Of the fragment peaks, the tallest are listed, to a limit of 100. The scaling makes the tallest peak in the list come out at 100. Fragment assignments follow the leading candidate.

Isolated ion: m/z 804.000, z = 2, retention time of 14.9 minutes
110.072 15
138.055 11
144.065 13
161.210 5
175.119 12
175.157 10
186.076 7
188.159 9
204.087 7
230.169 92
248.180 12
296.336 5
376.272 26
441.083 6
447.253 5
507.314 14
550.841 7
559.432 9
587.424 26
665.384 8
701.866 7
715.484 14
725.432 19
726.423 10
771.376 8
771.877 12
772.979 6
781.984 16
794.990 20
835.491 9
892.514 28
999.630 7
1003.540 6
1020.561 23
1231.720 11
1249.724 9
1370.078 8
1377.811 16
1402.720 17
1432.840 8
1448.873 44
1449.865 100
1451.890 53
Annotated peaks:
230.17: intact tag
376.27: y1
507.31: y2
550.84: b7^2+
559.43: a1
587.42: b1
665.38: y4
715.48: b2
794.99: parent-18^2+
835.49: y6
892.51: y7
999.63: b6
1003.54: y8-17
1020.56: y8
1231.72: b8
Peptide matches:
1. [+229.1629]-K[+229.1629]QGGLGTMK[+229.1629] - 99%
PTMs: a TMT 6/10/11-plex tag on the N-terminus, a TMT 6/10/11-plex tag on K1 and a TMT 6/10/11-plex tag on K9 | Cleavages seen: 7 of 8 | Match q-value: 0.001 | Source protein: Peroxiredoxin-1 (PRDX1, P0CB50) | Protein positions: 93-101 | Protein's organism: Gallus gallus | Stretches of unproven order: G4-L5

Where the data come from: The material is from Gallus gallus. Bursa ground in liquid nitrogen, TCA/acetone precipitation, SDS lysis, trypsin digestion, TMT labelling and pooling, high-pH reversed-phase fractionation into 6 fractions; nanoLC (EASY-nLC 1000) Q Exactive Plus DDA. Conditions of this sample: strain: specific-pathogen-free chicken; material: bursa of Fabricius; fraction: 5. For digestion, trypsin was used. Mass spectrometer Q Exactive Plus, fragmentation HCD.